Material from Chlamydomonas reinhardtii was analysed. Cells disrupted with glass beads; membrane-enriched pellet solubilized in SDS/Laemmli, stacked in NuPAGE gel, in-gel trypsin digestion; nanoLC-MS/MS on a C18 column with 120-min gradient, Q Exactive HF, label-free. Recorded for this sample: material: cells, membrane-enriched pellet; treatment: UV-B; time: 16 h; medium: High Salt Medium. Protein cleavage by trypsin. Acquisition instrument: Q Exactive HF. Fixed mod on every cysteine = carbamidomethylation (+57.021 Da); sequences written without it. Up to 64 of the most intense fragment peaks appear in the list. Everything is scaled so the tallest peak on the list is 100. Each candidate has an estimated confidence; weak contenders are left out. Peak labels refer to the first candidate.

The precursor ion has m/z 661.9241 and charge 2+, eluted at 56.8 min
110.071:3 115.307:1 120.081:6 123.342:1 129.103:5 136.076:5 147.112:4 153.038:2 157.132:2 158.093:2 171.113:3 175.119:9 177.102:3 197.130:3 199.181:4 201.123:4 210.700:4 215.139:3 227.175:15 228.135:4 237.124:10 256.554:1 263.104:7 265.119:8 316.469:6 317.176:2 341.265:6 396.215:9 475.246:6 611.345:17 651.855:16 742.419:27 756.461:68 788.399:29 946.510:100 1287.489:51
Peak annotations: 756.461: y8; 227.175: b2; 129.103: y1-H2O; 199.181: a2; 147.112: y1
Proposed peptide: ILILNPAGTAIVK (confidence 0.90)
Modified residues: none
Molecular formula: C62H111N15O16
Theoretical neutral mass: 1321.8333 Da
Error: +0.2 ppm
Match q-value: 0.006
Order taken from the database: I3-N5, P6-V12